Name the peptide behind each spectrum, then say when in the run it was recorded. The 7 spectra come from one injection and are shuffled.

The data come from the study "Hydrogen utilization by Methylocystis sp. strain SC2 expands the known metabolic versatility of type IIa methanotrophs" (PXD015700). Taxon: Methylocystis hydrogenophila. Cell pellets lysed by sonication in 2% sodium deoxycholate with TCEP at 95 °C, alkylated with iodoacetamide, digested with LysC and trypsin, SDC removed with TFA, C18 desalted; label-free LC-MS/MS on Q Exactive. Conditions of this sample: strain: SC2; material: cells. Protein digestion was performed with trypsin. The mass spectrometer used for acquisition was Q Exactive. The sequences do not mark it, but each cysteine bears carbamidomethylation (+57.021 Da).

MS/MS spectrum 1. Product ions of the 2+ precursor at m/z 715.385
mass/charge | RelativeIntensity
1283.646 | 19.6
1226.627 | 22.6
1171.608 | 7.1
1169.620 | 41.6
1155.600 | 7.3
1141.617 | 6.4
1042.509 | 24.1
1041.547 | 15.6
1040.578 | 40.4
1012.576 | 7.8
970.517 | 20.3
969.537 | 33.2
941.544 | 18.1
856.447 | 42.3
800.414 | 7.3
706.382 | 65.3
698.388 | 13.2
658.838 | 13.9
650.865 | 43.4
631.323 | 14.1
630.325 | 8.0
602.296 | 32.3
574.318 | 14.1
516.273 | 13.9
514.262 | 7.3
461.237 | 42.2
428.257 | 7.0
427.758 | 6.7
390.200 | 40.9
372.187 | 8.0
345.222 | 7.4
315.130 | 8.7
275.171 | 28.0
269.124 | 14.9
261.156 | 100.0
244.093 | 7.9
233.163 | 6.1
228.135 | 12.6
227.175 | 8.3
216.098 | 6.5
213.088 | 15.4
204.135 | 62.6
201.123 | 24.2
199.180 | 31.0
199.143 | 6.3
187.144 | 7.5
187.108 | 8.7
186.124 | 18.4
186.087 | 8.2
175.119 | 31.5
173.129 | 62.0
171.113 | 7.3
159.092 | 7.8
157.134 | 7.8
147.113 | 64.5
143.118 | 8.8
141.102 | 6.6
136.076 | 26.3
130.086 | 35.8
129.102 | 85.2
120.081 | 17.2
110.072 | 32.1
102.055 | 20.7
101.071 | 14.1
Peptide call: ERVEALSALAEGGK [99%]
Fragment assignments:
- 102.055: a1
- 129.102: y1-H2O
- 130.086: y1-NH3
- 147.113: y1
- 173.129: LS-CO internal
- 186.124: y2-H2O
- 187.108: y2-NH3
- 201.123: LS internal
- 204.135: y2
- 244.093: EGG internal
- 261.156: y3
- 269.124: b2-NH3
- 315.130: AEGG internal
- 372.187: y4-H2O
- 390.200: y4
- 461.237: y5
- 514.262: b4
- 574.318: y6
- 650.865: y13++
- 698.388: b6
- 706.382: precursor-H2O++
- 856.447: b8
- 941.544: a9
- 969.537: b9
- 1012.576: a10
- 1040.578: b10
- 1141.617: a11
- 1169.620: b11
- 1226.627: b12
- 1283.646: b13
Eluted at 51.1 min

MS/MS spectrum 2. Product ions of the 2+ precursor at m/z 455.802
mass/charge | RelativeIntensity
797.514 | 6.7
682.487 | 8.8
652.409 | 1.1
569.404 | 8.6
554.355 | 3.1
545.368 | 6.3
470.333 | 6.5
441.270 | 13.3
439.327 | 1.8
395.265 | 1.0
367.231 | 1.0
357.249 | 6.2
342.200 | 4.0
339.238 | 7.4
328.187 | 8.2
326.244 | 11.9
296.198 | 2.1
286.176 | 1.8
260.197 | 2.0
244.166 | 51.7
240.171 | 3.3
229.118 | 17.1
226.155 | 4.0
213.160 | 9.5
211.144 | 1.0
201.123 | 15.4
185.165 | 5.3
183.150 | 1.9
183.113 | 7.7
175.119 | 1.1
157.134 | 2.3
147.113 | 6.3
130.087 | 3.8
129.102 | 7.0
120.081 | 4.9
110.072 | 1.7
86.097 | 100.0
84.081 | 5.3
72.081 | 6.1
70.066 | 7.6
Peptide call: LDIVLIPK [99%]
Fragment assignments:
- 70.066: Imm-P
- 72.081: Imm-V
- 84.081: Imm-K-NH3
- 86.097: Imm-L/I
- 129.102: y1-H2O
- 130.087: y1-NH3
- 147.113: y1
- 183.150: IP-CO internal
- 185.165: IV-CO internal
- 201.123: a2
- 211.144: IP internal
- 213.160: IV internal
- 226.155: y2-H2O
- 229.118: b2
- 244.166: y2
- 326.244: IVL internal
- 328.187: DIV internal
- 339.238: y3-H2O
- 342.200: b3
- 357.249: y3
- 439.327: IVLI internal
- 441.270: b4
- 470.333: y4
- 554.355: b5
- 569.404: y5
- 682.487: y6
- 797.514: y7
Eluted at 81.3 min

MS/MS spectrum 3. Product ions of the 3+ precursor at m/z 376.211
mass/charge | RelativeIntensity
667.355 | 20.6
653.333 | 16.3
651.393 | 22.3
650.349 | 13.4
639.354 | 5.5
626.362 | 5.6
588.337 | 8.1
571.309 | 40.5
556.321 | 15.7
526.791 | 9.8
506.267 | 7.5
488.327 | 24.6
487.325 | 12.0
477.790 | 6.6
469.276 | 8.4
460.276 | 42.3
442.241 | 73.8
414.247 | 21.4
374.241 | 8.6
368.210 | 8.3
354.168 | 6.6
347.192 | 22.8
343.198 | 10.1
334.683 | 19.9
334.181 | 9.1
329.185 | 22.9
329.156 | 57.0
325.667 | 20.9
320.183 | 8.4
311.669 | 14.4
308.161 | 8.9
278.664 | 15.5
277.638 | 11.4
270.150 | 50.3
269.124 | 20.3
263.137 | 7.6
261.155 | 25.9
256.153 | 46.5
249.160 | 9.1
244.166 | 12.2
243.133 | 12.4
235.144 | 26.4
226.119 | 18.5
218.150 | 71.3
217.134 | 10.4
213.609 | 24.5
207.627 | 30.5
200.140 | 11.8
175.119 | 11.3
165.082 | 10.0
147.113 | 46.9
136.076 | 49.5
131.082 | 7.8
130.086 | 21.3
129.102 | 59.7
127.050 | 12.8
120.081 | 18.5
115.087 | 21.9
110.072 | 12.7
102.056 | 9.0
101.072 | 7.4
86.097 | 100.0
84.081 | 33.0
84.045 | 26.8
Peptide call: GDRLPQIEAK [99%]
Fragment assignments:
- 84.045: Imm-E-H2O
- 84.081: Imm-K-NH3
- 86.097: Imm-L/I
- 101.072: Imm-Q
- 102.056: Imm-E
- 129.102: y1-H2O
- 130.086: y1-NH3
- 147.113: y1
- 165.082: b3++
- 200.140: y2-H2O
- 218.150: y2
- 226.119: PQ internal
- 243.133: IE internal
- 270.150: b5++
- 325.667: b6-NH3++
- 329.156: b3
- 329.185: y3-H2O
- 334.181: b6++
- 334.683: y6-NH3++
- 343.198: y6++
- 347.192: y3
- 414.247: a4
- 442.241: b4
- 460.276: y4
- 469.276: y8-NH3++
- 477.790: y8++
- 526.791: y9-NH3++
- 571.309: y5-NH3
- 588.337: y5
- 639.354: a6
- 667.355: b6
Eluted at 34.5 min

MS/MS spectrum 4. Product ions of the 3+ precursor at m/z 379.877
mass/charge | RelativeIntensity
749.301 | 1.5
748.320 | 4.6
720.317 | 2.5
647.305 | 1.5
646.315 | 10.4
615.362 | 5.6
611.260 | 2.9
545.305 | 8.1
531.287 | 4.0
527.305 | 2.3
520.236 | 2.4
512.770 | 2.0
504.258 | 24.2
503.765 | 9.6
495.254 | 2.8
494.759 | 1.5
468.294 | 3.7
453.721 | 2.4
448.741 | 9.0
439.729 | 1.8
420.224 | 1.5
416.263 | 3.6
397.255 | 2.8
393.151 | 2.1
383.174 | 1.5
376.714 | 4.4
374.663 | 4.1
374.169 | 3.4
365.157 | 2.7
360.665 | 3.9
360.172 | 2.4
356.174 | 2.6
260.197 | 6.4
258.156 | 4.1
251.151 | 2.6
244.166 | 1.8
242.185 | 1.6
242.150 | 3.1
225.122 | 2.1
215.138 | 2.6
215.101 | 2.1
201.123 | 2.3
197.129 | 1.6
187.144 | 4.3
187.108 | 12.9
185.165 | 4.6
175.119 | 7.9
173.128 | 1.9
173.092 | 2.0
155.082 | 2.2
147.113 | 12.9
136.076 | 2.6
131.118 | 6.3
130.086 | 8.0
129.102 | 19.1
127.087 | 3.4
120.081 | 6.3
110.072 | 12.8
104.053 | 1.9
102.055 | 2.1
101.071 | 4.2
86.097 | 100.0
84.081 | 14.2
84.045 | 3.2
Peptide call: IQGSHFAHLK [99%]
Fragment assignments:
- 84.045: Imm-Q-NH3
- 84.081: Imm-K-NH3
- 86.097: Imm-L/I
- 101.071: Imm-Q
- 110.072: Imm-H
- 120.081: Imm-F
- 129.102: y1-H2O
- 130.086: y1-NH3
- 147.113: y1
- 225.122: b2-NH3
- 242.150: b2
- 242.185: y2-H2O
- 251.151: HL internal
- 260.197: y2
- 356.174: HFA internal
- 376.714: y6++
- 397.255: y3
- 448.741: y8++
- 468.294: y4
- 503.765: y9-H2O++
- 504.258: y9-NH3++
- 512.770: y9++
- 615.362: y5
Eluted at 22.5 min

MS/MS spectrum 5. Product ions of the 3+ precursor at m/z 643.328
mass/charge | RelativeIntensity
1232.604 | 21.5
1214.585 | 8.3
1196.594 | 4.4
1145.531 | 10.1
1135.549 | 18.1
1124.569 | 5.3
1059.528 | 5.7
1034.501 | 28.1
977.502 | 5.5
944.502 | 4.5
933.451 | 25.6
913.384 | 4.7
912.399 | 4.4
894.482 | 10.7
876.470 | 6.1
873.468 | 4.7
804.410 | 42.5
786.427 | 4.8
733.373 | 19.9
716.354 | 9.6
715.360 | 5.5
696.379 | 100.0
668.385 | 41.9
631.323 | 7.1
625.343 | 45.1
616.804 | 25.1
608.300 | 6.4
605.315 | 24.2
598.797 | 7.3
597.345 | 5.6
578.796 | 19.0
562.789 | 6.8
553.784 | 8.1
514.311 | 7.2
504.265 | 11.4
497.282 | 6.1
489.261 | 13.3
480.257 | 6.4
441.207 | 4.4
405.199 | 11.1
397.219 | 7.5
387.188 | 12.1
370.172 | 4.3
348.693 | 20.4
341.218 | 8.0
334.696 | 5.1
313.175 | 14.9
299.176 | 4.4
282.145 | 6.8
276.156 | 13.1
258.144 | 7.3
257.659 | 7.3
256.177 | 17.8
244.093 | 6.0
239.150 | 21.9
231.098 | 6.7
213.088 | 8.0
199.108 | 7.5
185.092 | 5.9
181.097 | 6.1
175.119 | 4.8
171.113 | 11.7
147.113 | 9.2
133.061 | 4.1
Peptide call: VRPSGQAPTTEAQTVEEK [99%]
Fragment assignments:
- 147.113: y1
- 171.113: PT-CO internal
- 181.097: PT-H2O internal
- 185.092: PS internal
- 199.108: PT internal
- 213.088: TE-H2O internal
- 231.098: TE internal
- 239.150: b2-NH3
- 256.177: b2
- 258.144: y2-H2O
- 276.156: y2
- 313.175: b6++
- 348.693: b7++
- 370.172: PSGQ internal
- 387.188: y3-H2O
- 397.219: b8++
- 405.199: y3
- 441.207: PSGQA internal
- 480.257: b5-NH3
- 489.261: b10-H2O++
- 497.282: b5
- 504.265: y4
- 553.784: b11-H2O++
- 562.789: b11++
- 597.345: a6
- 605.315: y5
- 616.804: y11++
- 625.343: b6
- 668.385: a7
- 696.379: b7
- 715.360: y6-H2O
- 716.354: y13++
- 733.373: y6
- 804.410: y7
- 876.470: b9-H2O
- 894.482: b9
- 933.451: y8
- 1034.501: y9
- 1124.569: b11
- 1135.549: y10
- 1214.585: y11-H2O
- 1232.604: y11
Eluted at 26.9 min

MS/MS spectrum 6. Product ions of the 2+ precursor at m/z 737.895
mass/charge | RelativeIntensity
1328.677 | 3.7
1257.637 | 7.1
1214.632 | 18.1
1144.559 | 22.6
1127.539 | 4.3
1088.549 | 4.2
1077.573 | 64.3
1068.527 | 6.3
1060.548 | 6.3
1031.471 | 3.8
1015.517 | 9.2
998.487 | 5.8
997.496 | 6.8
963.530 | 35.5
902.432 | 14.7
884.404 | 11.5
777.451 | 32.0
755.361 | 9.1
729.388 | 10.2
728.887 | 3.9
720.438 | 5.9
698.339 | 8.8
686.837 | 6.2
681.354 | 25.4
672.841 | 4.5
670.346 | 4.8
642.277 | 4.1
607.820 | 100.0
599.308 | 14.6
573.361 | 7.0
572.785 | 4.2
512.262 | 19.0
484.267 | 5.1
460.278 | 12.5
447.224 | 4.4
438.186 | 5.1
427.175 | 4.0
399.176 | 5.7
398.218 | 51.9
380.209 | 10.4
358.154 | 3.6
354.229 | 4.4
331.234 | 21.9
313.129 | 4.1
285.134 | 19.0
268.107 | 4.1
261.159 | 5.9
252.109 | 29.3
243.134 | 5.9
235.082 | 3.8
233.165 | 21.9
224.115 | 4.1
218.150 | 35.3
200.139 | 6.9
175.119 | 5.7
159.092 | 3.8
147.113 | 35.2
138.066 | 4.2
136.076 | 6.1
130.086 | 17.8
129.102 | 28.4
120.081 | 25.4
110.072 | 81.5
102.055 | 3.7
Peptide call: IFHNWGFLELAK [99%]
Fragment assignments:
- 102.055: Imm-E
- 110.072: Imm-H
- 120.081: Imm-F
- 129.102: y1-H2O
- 130.086: y1-NH3
- 147.113: y1
- 159.092: Imm-W
- 200.139: y2-H2O
- 218.150: y2
- 224.115: HN-CO internal
- 233.165: a2
- 243.134: LE internal
- 252.109: HN internal
- 261.159: b2
- 285.134: FH internal
- 331.234: y3
- 358.154: NWG internal
- 380.209: b3-H2O
- 398.218: b3
- 399.176: FHN internal
- 438.186: HNW internal
- 447.224: GFLE internal
- 460.278: y4
- 484.267: a4
- 512.262: b4
- 572.785: b9++
- 573.361: y5
- 599.308: y10-NH3++
- 607.820: y10++
- 670.346: a5
- 672.841: y11-NH3++
- 681.354: y11++
- 698.339: b5
- 728.887: precursor-H2O++
- 729.388: precursor-NH3++
- 755.361: b6
- 777.451: y7
- 902.432: b7
- 963.530: y8
- 997.496: b8-H2O
- 998.487: b8-NH3
- 1015.517: b8
- 1060.548: y9-NH3
- 1077.573: y9
- 1127.539: b9-NH3
- 1144.559: b9
- 1214.632: y10
- 1257.637: b10
- 1328.677: b11
Eluted at 89.3 min

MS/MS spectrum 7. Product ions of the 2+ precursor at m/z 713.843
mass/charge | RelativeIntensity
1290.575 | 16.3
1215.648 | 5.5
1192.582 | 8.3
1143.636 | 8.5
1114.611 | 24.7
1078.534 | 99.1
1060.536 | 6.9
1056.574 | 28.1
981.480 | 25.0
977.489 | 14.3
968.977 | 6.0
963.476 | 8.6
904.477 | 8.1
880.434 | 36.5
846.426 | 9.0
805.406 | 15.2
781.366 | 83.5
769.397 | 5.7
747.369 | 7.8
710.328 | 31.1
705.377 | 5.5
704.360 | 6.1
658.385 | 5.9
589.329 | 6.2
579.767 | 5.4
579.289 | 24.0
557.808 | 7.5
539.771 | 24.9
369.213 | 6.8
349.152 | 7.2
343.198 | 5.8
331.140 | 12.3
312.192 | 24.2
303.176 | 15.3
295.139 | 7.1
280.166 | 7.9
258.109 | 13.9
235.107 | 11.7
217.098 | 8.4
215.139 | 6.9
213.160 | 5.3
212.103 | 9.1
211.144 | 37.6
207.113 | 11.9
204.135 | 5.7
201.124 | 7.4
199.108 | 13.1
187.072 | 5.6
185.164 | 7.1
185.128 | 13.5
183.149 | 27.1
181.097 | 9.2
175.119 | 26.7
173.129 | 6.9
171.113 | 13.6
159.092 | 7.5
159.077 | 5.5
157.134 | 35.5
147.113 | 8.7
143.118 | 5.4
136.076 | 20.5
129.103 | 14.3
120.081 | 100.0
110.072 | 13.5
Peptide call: FSNPTVAMFEQR [99%]
Fragment assignments:
- 120.081: Imm-F
- 143.118: VA-CO internal
- 171.113: VA internal
- 173.129: TV-CO internal
- 175.119: y1
- 181.097: PT-H2O internal
- 199.108: PT internal
- 201.124: TV internal
- 207.113: a2
- 212.103: NP internal
- 217.098: b2-H2O
- 235.107: b2
- 258.109: EQ internal
- 303.176: y2
- 331.140: b3-H2O
- 349.152: b3
- 369.213: PTVA internal
- 539.771: y9++
- 579.289: y4
- 710.328: y5
- 781.366: y6
- 880.434: y7
- 963.476: y8-H2O
- 981.480: y8
- 1078.534: y9
- 1192.582: y10
Eluted at 72.7 min